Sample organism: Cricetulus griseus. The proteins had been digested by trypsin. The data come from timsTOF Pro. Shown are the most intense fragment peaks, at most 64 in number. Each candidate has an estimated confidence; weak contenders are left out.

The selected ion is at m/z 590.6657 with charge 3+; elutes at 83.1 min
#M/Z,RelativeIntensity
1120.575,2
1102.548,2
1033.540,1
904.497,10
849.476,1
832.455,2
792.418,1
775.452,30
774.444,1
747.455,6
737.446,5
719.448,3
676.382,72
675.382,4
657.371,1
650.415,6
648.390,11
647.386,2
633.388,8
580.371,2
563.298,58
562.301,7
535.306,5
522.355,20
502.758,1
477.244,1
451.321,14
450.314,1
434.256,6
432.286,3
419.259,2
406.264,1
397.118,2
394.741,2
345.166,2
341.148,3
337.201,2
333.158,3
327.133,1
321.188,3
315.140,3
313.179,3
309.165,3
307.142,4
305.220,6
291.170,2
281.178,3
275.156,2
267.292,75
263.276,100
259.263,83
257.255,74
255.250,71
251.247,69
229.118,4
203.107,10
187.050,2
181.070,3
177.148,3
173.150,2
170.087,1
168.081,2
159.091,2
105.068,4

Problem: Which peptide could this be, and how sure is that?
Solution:
#1 [TMTpro]-EELVEESQAK[TMTpro] - 99%

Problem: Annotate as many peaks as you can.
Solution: 451.321 [y1] | 522.355 [y2] | 650.415 [y3] | 737.446 [y4] | 434.256 [b1] | 563.298 [b2] | 676.382 [b3] | 775.452 [b4] | 904.497 [b5] | 1033.540 [b6] | 1120.575 [b7] | 633.388 [y3-NH3] | 1102.548 [b7-H2O] | 406.264 [a1] | 535.306 [a2] | 648.390 [a3] | 747.455 [a4]

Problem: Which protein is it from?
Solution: Pseudouridine-5'-phosphatase (Pudp, G3HJM4), residues 73 to 82.

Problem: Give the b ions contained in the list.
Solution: b1, b2, b3, b4, b5, b6 and b7.

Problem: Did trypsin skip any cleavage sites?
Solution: Zero missed sites.

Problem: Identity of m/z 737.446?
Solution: m/z 737.446 represents y4, namely the last 4 residues (SQAK), charge 1+.